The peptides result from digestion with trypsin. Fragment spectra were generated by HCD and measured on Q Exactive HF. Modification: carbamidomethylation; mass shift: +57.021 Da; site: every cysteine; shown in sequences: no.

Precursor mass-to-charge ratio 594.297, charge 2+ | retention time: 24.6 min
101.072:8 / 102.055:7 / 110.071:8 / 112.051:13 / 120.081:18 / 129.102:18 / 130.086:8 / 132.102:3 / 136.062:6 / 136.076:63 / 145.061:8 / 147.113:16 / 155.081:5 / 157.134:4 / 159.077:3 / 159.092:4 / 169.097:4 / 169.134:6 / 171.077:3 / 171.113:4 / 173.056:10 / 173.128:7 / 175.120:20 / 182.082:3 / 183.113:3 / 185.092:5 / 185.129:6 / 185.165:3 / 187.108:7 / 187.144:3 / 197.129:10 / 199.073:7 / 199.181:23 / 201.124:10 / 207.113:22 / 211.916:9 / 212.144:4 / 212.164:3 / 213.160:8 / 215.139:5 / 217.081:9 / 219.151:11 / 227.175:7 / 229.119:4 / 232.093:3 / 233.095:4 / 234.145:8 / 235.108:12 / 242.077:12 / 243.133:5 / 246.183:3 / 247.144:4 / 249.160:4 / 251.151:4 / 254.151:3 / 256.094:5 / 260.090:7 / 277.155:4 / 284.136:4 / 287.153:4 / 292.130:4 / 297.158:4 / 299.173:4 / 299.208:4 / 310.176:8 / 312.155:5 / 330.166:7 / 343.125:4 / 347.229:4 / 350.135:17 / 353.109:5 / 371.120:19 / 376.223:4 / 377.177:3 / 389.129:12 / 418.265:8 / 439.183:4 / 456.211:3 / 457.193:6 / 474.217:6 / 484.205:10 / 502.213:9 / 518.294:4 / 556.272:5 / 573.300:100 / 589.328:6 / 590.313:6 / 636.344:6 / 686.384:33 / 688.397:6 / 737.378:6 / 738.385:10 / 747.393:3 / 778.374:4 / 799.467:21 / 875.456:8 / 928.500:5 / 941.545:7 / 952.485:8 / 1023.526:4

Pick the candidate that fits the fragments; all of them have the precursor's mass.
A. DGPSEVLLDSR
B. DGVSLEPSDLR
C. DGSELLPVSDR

Option: C; peptide: DGSELLPVSDR. b and y ions matched: 3 for A, 2 for B and 11 for C.

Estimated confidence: confident, 99%
Peak labels: [(102.055, "imm E"), (145.061, "a2"), (173.056, "b2"), (175.120, "y1"), (232.093, "a3"), (242.077, "b3-18"), (260.090, "b3"), (287.153, "y5(2+)"), (312.155, "int. SEL-18"), (330.166, "int. SEL"), (371.120, "b4-18"), (377.177, "y3"), (389.129, "b4"), (474.217, "a5"), (484.205, "b5-18"), (502.213, "b5"), (556.272, "y5-17"), (573.300, "y5"), (686.384, "y6"), (799.467, "y7"), (928.500, "y8")]